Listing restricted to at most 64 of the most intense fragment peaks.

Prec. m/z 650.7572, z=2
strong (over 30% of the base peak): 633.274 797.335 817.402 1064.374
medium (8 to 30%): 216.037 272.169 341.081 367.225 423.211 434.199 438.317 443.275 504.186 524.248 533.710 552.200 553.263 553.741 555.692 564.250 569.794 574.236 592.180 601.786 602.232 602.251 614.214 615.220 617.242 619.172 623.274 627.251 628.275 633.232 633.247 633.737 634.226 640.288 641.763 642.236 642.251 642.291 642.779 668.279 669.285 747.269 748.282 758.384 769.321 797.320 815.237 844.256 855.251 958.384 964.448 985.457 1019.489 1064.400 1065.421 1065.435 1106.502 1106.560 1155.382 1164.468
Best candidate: HVDAMNEY(+79.97)NK (prob. 0.90)
Modifications: phosphorylation on Y8; Formula: C51H78N15O21PS; Monoisotopic mass: 1299.4955 Da; Bonds covered: 4 of 9; Protein match: Tetratricopeptide repeat protein 14 (TTC14, Q96N46); Protein positions: 323-332; Precursor neutral mass: 1299.500 Da
Peak assignments:
* 504.19 = y3
* 633.23 = y4
* 747.27 = y5
* 1064.37 = y8
* 668.28 = b6
* 797.32 = b7
* 615.22 = y4-H2O
* 640.29 = a6
* 642.24 = prec-NH3^2

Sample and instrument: This one is from Homo sapiens. The sample: strain: HEK293T; material: cell lysate; extract: TiO2 phosphopeptide enrichment. Proteins were subjected to digestion with trypsin.